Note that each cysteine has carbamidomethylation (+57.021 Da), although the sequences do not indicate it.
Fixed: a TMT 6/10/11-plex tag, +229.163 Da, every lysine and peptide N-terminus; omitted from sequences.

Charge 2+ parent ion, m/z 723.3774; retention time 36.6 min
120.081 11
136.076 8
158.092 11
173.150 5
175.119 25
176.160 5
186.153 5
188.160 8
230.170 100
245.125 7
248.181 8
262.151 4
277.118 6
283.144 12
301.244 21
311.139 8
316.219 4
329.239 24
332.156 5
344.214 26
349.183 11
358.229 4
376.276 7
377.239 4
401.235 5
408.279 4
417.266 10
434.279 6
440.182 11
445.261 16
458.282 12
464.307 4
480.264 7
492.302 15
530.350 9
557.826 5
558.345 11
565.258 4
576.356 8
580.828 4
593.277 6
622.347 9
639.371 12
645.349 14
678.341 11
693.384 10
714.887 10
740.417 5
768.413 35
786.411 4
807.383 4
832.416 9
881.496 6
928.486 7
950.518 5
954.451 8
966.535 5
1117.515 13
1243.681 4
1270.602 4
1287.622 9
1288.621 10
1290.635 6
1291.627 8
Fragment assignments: 175.119 is y1, 262.151 is y2, 349.183 is y3, 565.258 is y5, 678.341 is y6, 807.383 is y7, 954.451 is y8, 1117.515 is y9, 329.239 is b1, 492.302 is b2, 639.371 is b3, 768.413 is b4, 881.496 is b5, 158.092 is y1-NH3, 245.125 is y2-NH3, 332.156 is y3-NH3, 950.518 is b6-H2O, 301.244 is a1, 464.307 is a2, 740.417 is a4, 440.182 is internal YFE, 120.081 is imm. F, 136.076 is imm. Y, 230.170 is intact tag
Possible identities:
- VYFEISESSR (prob. 0.99)
PTMs: only the fixed ones
Formula: C62[13C]4H101N14[15N]O21
Theoretical neutral mass: 1444.7401 Da
Mass error: +0.1 ppm
Bond coverage: 8 of 9
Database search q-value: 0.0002
Neutral mass: 1444.740 Da

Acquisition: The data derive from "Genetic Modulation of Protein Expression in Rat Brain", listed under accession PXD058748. The sample is from Rattus norvegicus. The sample was digested using trypsin. The spectra come from Orbitrap Fusion, and fragmentation was by HCD.